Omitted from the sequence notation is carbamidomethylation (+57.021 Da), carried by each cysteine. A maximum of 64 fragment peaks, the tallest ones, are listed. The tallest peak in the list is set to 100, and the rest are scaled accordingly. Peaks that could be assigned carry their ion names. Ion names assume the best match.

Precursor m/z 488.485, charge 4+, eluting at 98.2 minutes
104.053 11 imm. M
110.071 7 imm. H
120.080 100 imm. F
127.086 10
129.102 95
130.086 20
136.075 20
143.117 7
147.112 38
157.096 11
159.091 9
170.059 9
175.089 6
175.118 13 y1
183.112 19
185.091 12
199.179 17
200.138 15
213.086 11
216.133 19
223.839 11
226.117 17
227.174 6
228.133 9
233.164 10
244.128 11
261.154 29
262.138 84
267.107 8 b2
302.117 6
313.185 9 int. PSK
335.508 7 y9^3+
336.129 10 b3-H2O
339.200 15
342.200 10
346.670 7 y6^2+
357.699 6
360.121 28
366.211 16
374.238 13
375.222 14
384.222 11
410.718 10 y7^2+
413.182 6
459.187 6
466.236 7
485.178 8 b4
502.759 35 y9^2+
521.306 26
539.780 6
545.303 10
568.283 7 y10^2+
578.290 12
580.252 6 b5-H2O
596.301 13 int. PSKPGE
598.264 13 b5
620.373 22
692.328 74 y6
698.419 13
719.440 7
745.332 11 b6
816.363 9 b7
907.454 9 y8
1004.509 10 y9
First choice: EHSMIFAMPSKPGEFSR
Est. probability: 99%
Mods: none; Elemental formula: C86H131N23O25S2; Share of listed intensity explained: 34%

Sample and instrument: Conditions of this sample: organism: Arabidopsis thaliana; strain: Col-0; material: purified chloroplasts from rosette leaves; time: about 9 weeks after sowing; medium: potting mix, short day (10 h light); extract: PreOmics iST lysis, S-trap tryptic digest. Protease used: trypsin. The instrument in this experiment was Q Exactive HF; ions were fragmented by HCD.